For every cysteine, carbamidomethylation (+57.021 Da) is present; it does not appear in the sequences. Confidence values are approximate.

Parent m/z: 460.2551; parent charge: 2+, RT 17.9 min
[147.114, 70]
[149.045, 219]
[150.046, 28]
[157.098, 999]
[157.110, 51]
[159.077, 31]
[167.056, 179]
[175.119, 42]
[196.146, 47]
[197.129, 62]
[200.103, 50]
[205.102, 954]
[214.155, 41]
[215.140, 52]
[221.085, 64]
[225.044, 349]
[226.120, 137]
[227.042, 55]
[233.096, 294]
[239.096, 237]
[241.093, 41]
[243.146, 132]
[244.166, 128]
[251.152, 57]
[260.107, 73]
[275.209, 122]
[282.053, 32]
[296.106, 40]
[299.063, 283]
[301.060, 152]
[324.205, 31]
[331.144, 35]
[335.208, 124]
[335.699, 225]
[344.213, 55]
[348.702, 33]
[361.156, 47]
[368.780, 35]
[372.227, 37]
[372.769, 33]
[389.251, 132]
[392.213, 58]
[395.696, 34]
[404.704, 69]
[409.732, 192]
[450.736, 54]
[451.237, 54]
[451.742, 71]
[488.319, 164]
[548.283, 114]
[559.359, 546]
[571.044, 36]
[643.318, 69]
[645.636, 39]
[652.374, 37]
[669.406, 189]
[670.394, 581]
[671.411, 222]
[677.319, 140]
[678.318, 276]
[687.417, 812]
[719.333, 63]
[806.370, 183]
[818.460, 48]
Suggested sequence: TMQAVNKK, almost certain
Theoretical neutral mass: 918.4957 Da
Precursor error: -0.0 ppm
Matched intensity: 47%
Bonds covered: 7 of 7
Protein match: Charged multivesicular body protein 2b (CHMP2B, Q9UQN3)
Location: 108-115
Protein's organism: Homo sapiens
Measured neutral mass: 918.496 Da
Residues whose order the peaks leave open: none
Fragment ions:
[147.114, 70] [y1]
[149.045, 219] [n/a]
[150.046, 28] [n/a]
[157.098, 999] [n/a]
[157.110, 51] [n/a]
[159.077, 31] [n/a]
[167.056, 179] [n/a]
[175.119, 42] [n/a]
[196.146, 47] [n/a]
[197.129, 62] [n/a]
[200.103, 50] [int(QA)]
[205.102, 954] [a2]
[214.155, 41] [n/a]
[215.140, 52] [n/a]
[221.085, 64] [n/a]
[225.044, 349] [n/a]
[226.120, 137] [n/a]
[227.042, 55] [n/a]
[233.096, 294] [b2]
[239.096, 237] [n/a]
[241.093, 41] [n/a]
[243.146, 132] [int(NK)]
[244.166, 128] [n/a]
[251.152, 57] [n/a]
[260.107, 73] [int(MQ)]
[275.209, 122] [y2]
[282.053, 32] [n/a]
[296.106, 40] [n/a]
[299.063, 283] [n/a]
[301.060, 152] [n/a]
[324.205, 31] [n/a]
[331.144, 35] [int(MQA)]
[335.208, 124] [n/a]
[335.699, 225] [y6-NH3^2]
[344.213, 55] [y6^2]
[348.702, 33] [n/a]
[361.156, 47] [b3]
[368.780, 35] [n/a]
[372.227, 37] [y3-NH3]
[372.769, 33] [n/a]
[389.251, 132] [y3]
[392.213, 58] [n/a]
[395.696, 34] [n/a]
[404.704, 69] [n/a]
[409.732, 192] [y7^2]
[450.736, 54] [n/a]
[451.237, 54] [n/a]
[451.742, 71] [p-NH3^2]
[488.319, 164] [y4]
[548.283, 114] [n/a]
[559.359, 546] [y5]
[571.044, 36] [n/a]
[643.318, 69] [n/a]
[645.636, 39] [n/a]
[652.374, 37] [n/a]
[669.406, 189] [n/a]
[670.394, 581] [y6-NH3]
[671.411, 222] [n/a]
[677.319, 140] [n/a]
[678.318, 276] [n/a]
[687.417, 812] [y6]
[719.333, 63] [n/a]
[806.370, 183] [n/a]
[818.460, 48] [y7]

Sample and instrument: In terms of species, the sample is from Homo sapiens. Conditions of this sample: strain: HEK293T; material: virus-like particles; genotype: GAG-MYD88 bait. Cleavage enzyme: trypsin. Peptide fragmentation: HCD.